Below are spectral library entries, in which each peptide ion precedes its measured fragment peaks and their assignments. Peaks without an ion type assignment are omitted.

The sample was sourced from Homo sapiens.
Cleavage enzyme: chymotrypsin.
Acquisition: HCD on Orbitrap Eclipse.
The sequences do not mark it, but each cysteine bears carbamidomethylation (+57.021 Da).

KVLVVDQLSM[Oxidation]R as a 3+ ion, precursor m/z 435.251
175.118:25 = y1
253.128:22 = y4-NH3^2+
341.255:14 = b3
345.188:100 = y3-CH4SO
409.186:87 = y3
412.327:22 = a4
440.323:66 = b4
458.273:57 = y4-CH4SO
522.271:34 = y4
539.392:23 = b5
586.331:15 = y5-CH4SO
633.305:14 = y5-NH3
654.420:16 = b6
701.358:18 = y6-CH4SO
Probability: 0.99

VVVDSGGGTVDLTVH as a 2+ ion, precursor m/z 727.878
156.076:36 = y1
171.149:92 = a2
187.108:7 = int VD-CO
199.144:100 = b2
215.102:13 = int VD
255.145:15 = y2
298.212:8 = b3
302.135:7 = int VDS
314.170:5 = int VVD
356.193:21 = y3
413.240:7 = b4
469.277:15 = y4
570.270:5 = y12-H2O^2+
584.304:19 = y5
784.417:6 = y7
841.436:10 = y8
898.463:15 = y9
955.485:27 = y10
1042.516:38 = y11
1139.528:8 = y12-H2O
1157.542:50 = y12
1238.604:7 = y13-H2O
1256.610:34 = y13
Probability: 0.99